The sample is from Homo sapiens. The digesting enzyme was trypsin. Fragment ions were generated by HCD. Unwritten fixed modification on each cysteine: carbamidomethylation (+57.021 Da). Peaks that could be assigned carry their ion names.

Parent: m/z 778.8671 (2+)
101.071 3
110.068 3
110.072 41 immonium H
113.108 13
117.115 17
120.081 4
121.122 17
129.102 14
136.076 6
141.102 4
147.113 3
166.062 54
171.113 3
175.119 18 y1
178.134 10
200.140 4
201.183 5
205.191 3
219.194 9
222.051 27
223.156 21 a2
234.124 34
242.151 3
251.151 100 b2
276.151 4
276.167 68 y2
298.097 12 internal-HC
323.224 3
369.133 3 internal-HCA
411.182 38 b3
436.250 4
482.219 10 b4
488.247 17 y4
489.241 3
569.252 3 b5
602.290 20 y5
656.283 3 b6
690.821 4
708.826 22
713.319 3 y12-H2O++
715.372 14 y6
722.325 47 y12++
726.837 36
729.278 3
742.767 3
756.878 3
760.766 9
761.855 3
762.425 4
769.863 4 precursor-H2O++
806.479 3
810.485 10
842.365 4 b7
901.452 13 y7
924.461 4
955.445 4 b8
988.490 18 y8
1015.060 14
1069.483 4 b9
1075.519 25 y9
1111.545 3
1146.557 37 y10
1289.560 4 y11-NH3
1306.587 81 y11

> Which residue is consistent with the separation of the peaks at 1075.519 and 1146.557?
Taking the difference yields 71.038, in agreement with alanine (A), residue mass 71.037.

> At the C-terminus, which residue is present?
R (arginine).

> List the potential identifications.
IHCASSWINPDTR
Match confidence: 99%

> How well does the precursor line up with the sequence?
A theoretical m/z of 778.8674 puts the error at -0.3 ppm.